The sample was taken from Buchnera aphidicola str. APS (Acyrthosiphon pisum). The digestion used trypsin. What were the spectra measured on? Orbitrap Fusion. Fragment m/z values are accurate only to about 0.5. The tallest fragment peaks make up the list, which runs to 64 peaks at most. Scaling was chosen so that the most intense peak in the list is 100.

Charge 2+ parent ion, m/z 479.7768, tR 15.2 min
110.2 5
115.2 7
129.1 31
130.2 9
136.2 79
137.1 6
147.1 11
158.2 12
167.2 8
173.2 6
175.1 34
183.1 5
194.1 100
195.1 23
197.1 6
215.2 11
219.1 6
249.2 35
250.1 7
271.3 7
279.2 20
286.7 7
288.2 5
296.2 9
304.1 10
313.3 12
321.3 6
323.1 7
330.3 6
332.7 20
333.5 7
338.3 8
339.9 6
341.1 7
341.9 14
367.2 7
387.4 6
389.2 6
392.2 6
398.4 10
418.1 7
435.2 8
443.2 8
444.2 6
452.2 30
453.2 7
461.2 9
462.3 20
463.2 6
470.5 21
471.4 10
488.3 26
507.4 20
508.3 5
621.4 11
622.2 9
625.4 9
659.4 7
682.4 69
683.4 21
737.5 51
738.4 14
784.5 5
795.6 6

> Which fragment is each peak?
110.2 -> imm H, 158.2 -> y1-17, 175.1 -> y1, 249.2 -> a2, 271.3 -> y2-17, 288.2 -> y2, 313.3 -> y5^2, 341.9 -> y6^2, 387.4 -> y3, 398.4 -> y7^2, 488.3 -> y4, 625.4 -> y5, 682.4 -> y6, 683.4 -> y6 13C, 784.5 -> b7, 795.6 -> y7

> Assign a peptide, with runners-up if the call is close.
YIGHTVIR - 99%

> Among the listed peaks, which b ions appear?
b7.

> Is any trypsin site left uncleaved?
None were missed.

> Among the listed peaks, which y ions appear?
y1, y2, y3, y4, y5, y6 and y7.